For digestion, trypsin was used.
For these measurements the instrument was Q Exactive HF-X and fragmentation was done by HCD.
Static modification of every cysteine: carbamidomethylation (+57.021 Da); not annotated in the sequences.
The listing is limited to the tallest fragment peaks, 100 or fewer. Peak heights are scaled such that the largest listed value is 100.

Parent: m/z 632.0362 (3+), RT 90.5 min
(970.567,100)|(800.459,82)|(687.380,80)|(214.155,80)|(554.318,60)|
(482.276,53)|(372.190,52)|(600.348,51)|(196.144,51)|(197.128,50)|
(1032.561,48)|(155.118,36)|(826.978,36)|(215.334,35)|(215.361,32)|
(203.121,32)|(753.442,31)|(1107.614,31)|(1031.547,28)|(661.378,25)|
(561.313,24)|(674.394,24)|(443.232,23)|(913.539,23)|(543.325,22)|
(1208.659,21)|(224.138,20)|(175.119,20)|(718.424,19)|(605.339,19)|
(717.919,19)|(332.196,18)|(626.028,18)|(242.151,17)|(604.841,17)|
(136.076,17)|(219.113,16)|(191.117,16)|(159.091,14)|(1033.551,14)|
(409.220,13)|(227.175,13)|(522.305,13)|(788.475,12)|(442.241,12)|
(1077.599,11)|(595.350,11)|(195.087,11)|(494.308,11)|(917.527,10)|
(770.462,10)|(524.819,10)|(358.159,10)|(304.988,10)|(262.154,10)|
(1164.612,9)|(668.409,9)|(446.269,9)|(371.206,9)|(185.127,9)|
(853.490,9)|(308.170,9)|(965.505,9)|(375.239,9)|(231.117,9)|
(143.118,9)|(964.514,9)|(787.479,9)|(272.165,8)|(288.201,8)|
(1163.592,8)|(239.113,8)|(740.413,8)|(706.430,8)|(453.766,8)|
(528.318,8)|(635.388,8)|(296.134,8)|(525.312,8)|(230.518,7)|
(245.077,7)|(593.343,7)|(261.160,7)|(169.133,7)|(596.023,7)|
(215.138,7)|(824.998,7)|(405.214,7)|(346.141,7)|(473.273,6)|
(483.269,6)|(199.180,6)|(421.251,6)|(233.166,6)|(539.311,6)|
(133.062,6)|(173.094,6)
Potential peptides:
1) QIFAILTHGILSGPALSR	99%
Elemental formula: C87H144N24O23; Monoisotopic mass: 1893.0836 Da; Share of listed intensity explained: 67%; Cleavages seen: 16 of 17; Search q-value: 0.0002; Observed mass: 1893.087 Da; Residues whose order the peaks leave open: Q1-I2
Annotation:
970.57	y10
800.46	y8
687.38	y7
214.16	a2
554.32	y11++
482.28	b9-H2O++
372.19	b3-NH3
600.35	y6
197.13	LT-H2O internal
826.98	y16++
753.44	y15++
1107.61	y11
661.38	y13++
443.23	b4-NH3
913.54	y9
543.33	y5
1208.66	y12
224.14	b2-H2O
175.12	y1
718.42	y14++ iso1
605.34	y12++ iso1
717.92	y14++
332.20	IFA internal
626.03	precursor-H2O+++
242.15	b2
604.84	y12++
219.11	FA internal
191.12	FA-CO internal
409.22	LTHG internal
227.18	IL internal
442.24	b4-H2O
1077.60	b10-NH3
595.35	b11-H2O++
195.09	HG internal
262.15	y2
668.41	b6-H2O
446.27	y4
371.21	b3-H2O
185.13	AI internal
308.17	HGI internal
375.24	y3
964.51	b9-NH3
787.48	b7
272.17	y5++
239.11	TH internal
453.77	b8-H2O++
296.13	THG internal
525.31	y5-H2O
261.16	IF internal
215.14	LT internal
199.18	IL-CO internal
233.17	IF-CO internal
539.31	b10-NH3++